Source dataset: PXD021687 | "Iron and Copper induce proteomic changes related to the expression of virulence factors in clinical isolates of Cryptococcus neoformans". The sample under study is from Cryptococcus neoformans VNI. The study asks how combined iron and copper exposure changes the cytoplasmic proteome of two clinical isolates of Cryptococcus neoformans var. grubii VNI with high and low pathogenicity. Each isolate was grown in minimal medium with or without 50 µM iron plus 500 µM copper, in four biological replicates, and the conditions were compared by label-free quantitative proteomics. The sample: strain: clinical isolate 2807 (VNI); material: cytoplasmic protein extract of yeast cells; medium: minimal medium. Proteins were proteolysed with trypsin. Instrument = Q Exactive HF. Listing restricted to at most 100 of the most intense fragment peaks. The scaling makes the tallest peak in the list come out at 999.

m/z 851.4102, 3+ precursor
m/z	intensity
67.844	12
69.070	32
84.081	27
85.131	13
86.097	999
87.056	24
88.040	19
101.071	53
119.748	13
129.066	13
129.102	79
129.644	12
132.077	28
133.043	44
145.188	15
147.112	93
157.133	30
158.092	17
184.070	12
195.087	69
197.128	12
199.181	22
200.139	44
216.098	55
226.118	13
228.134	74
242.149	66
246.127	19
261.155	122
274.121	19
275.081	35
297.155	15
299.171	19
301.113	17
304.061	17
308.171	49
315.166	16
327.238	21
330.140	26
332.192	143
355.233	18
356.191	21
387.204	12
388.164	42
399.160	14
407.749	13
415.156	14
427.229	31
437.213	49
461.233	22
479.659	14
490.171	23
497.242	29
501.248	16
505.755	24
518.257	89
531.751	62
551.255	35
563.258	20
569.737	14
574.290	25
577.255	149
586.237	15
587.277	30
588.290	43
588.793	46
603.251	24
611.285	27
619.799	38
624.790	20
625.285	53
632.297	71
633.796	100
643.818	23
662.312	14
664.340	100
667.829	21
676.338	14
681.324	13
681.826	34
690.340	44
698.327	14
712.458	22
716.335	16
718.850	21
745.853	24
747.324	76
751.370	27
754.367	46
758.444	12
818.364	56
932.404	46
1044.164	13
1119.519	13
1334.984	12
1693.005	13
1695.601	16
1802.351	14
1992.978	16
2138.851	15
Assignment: GHLENISQNC[+57.0215]LIGAINADNGEANK
Chance of being right: 99%
Theoretical neutral mass: 2551.2085 Da
Intensity explained: 79%
Backbone bonds with an ion: 21 of 23
Organism: Cryptococcus neoformans
Observed mass: 2551.209 Da
Stretches of unproven order: G1-H2, Q8-N9
Annotation: 84.081 (K-NH3 immonium), 86.097 (L/I immonium), 87.056 (N immonium), 88.040 (D immonium), 101.071 (Q immonium), 129.066 (internal-GA), 129.102 (y(1)-H2O), 133.043 (C(cam) immonium), 147.112 (y(1)), 195.087 (b(2)), 200.139 (internal-NI-CO), 216.098 (internal-SQ), 228.134 (internal-NI), 242.149 (internal-IGA), 246.127 (internal-C[+57.0215]L-CO), 261.155 (y(2)), 274.121 (internal-C[+57.0215]L), 275.081 (internal-NC[+57.0215]), 299.171 (internal-AIN), 301.113 (internal-NAD), 308.171 (b(3)), 315.166 (y(3)-NH3), 330.140 (internal-SQN), 332.192 (y(3)), 355.233 (internal-LIGA), 356.191 (internal-GAIN), 387.204 (internal-C[+57.0215]LI), 388.164 (internal-NC[+57.0215]L), 415.156 (internal-NADN), 437.213 (b(4)), 461.233 (y(4)), 490.171 (internal-SQNC[+57.0215]), 497.242 (b(9)++), 501.248 (internal-NC[+57.0215]LI), 518.257 (y(5)), 551.255 (b(5)), 577.255 (b(10)++), 587.277 (y(12)++), 624.790 (b(11)-H2O++), 625.285 (b(11)-NH3++), 632.297 (y(6)), 633.796 (b(11)++), 643.818 (y(13)++), 664.340 (b(6)), 681.826 (b(12)-NH3++), 690.340 (b(12)++), 718.850 (b(13)++), 745.853 (b(14)-NH3++), 747.324 (y(7)), 751.370 (b(7)), 754.367 (b(14)++), 818.364 (y(8)), 932.404 (y(9))